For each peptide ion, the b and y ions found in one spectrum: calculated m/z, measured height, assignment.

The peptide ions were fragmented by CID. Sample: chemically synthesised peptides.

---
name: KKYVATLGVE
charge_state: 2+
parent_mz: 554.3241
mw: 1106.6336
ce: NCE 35
mz: [247.13,257.20,304.15,402.75,417.23,420.26,431.26,480.80,490.28,518.28,519.33,589.32,590.37,688.39,691.41,804.50,851.45,861.52,960.59,979.55]
abundance: [70,40,60,40,140,70,100,999,30,130,320,110,230,40,150,310,60,240,340,100]
annotation: ["y2","b2","y3","b7^2","y4","b3","b8^2","b9^2","y9^2","y5","b4","y6","b5","y7","b6","b7","y8","b8","b9","y9"]

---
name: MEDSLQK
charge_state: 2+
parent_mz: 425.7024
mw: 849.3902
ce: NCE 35
mz: [147.11,261.09,275.17,360.18,376.12,388.26,463.15,475.29,576.23,590.31,704.29,719.36]
abundance: [50,400,20,20,50,60,20,80,20,999,60,589]
annotation: ["y1","b2","y2","y6^2","b3","y3","b4","y4","b5","y5","b6","y6"]

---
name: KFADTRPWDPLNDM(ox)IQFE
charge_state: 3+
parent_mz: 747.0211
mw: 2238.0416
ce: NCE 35
mz: [295.13,423.19,462.23,501.76,536.27,559.27,607.80,664.34,683.31,721.36,778.88,798.33,852.40,889.41,908.94,912.38,972.97,982.45,1002.52,1046.50,1055.98,1117.54,1122.51]
abundance: [120,30,10,10,10,100,10,100,30,60,30,10,110,20,290,30,999,20,10,280,150,10,30]
annotation: ["y2","y3","b4","b8^2","y4","b9^2","b10^2","b11^2","y5","b12^2","b13^2","y6","b14^2","y14^2","b15^2","y7","b16^2","y16^2","b8","b17^2","y17^2","b9","y9"]

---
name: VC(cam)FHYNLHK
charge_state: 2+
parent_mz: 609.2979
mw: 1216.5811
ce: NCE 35
mz: [260.11,284.17,397.26,406.21,407.17,479.75,511.30,536.25,544.23,559.76,674.36,707.30,811.42,821.34,934.42,958.49,1071.48,1118.52]
abundance: [280,110,130,90,100,420,240,649,280,869,639,230,719,150,669,999,549,20]
annotation: ["b2","y2","y3","y6^2","b3","y7^2","y4","b8^2","b4","y8^2","y5","b5","y6","b6","b7","y7","b8","y8"]

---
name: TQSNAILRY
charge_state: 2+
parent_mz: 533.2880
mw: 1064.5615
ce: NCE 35
mz: [182.08,230.11,282.68,317.15,338.18,431.19,442.75,451.27,482.76,502.23,564.35,615.31,635.39,728.39,749.43,836.46,884.49]
abundance: [20,370,50,50,300,20,519,340,40,90,270,70,120,50,250,999,50]
annotation: ["y1","b2","y4^2","b3","y2","b4","b8^2","y3","y8^2","b5","y4","b6","y5","b7","y6","y7","b8"]

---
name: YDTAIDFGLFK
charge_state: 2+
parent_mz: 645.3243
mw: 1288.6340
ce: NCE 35
mz: [279.10,294.18,380.15,407.27,451.18,455.76,464.29,506.28,564.27,611.36,679.29,726.38,826.36,839.47,883.38,910.50,996.47,1011.55,1126.58,1143.54]
abundance: [270,90,140,50,150,50,140,120,300,280,100,999,60,919,40,380,90,719,70,50]
annotation: ["b2","y2","b3","y3","b4","y8^2","y4","y9^2","b5","y5","b6","y6","b7","y7","b8","y8","b9","y9","y10","b10"]

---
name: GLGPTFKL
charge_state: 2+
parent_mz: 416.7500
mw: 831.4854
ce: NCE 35
mz: [132.10,171.11,228.13,260.20,303.19,325.19,331.70,351.20,388.24,407.27,426.23,508.31,573.30,605.37,662.39,701.40]
abundance: [90,290,120,80,90,10,509,280,40,749,20,20,80,180,999,280]
annotation: ["y1","b2","b3","y2","y5^2","b4","y6^2","b7^2","y7^2","y3","b5","y4","b6","y5","y6","b7"]

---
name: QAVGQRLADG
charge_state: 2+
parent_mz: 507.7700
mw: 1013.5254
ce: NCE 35
mz: [191.07,200.10,262.10,299.17,356.19,358.69,375.19,377.22,408.22,412.74,443.74,470.25,484.25,531.29,640.35,659.35,716.37,753.44,815.44,824.47,886.47]
abundance: [420,159,114,238,91,227,170,68,636,386,57,534,125,624,79,204,999,91,465,91,34]
annotation: ["y2","b2","y3","b3","b4","y7^2","y4","b7^2","y8^2","b8^2","y9^2","b9^2","b5","y5","b6","y6","y7","b7","y8","b8","y9"]

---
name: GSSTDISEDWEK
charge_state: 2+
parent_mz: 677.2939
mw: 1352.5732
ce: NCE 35
mz: [276.16,333.14,448.17,462.23,511.23,561.25,577.26,605.27,648.28,706.30,777.33,793.34,892.35,906.42,1021.45,1078.43,1122.49,1207.47,1209.53]
abundance: [50,10,80,80,10,340,170,130,90,160,70,999,80,350,270,50,80,80,40]
annotation: ["y2","b4","b5","y3","y8^2","b6","y4","y10^2","b7","y5","b8","y6","b9","y7","y8","b10","y9","b11","y10"]

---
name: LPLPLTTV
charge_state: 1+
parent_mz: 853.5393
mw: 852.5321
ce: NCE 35
mz: [320.18,324.23,421.28,530.32,534.36,635.41,643.40,736.46,740.46]
abundance: [40,50,70,999,120,120,150,160,100]
annotation: ["y3","b3","b4","y5","b5","b6","y6","b7","y7"]

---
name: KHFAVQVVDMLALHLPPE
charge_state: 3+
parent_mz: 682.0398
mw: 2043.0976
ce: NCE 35
mz: [245.11,342.17,405.73,455.25,512.78,568.29,578.30,583.34,592.31,617.83,634.84,667.36,670.36,705.39,726.91,731.39,776.43,780.93,795.43,810.46,851.98,889.51,900.50,909.53,949.03,958.51,1135.58]
abundance: [100,240,10,110,30,30,40,20,60,30,130,20,80,70,130,20,70,10,310,10,999,20,519,10,60,40,20]
annotation: ["y2","y3","b7^2","y4","b9^2","y10^2","b10^2","b5","y5","y11^2","b11^2","y12^2","b12^2","y6","b13^2","y13^2","y7","y14^2","b14^2","b7","b15^2","y8","b16^2","b8","b17^2","y17^2","y10"]